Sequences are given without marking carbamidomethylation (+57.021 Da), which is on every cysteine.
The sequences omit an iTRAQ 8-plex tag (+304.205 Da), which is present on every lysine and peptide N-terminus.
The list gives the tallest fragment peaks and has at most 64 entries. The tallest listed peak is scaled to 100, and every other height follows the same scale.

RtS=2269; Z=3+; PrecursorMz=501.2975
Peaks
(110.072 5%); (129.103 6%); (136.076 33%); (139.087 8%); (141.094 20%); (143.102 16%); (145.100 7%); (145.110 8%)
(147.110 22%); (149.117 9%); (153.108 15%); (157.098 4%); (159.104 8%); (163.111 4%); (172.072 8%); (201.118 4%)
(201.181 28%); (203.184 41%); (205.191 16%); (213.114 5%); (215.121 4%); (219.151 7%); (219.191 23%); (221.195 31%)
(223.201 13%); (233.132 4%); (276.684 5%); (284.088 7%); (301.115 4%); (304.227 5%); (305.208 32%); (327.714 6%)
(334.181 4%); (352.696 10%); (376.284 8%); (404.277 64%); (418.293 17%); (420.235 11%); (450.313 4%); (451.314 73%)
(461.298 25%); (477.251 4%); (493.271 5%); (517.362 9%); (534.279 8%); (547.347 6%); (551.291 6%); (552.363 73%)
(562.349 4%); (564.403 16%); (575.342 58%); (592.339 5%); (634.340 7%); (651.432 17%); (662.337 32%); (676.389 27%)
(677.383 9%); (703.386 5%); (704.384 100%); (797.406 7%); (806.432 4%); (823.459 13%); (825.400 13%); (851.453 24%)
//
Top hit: VGNEFVTK
How sure: near certain
Elemental formula: C54[13C]14H112N16[15N]2O19 | Calculated mass: 1500.8762 Da | Mass error: -3.6 ppm | Stretches of unproven order: none
Marked peaks:
704.384,b4
451.314,y1
552.363,y2
404.277,b1
575.342,b3
676.389,a4
461.298,b2
851.453,b5
651.432,y3
823.459,a5
376.284,a1
172.072,int(GN)
547.347,a3
276.684,y2^2
301.115,int(GNE)

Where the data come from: Taxonomy: Sus scrofa domesticus. Sample details: run type: fraction series; strain: Duroc x Landrace x Large White crossbred; material: longissimus dorsi skeletal muscle; multiplexed diets: control (1.31% lysine), lysine deficiency (0.83% lysine), lysine rescue, pooled reference; fraction: 12. The protease used was trypsin. MS2 spectra: HCD, acquired on Orbitrap Fusion.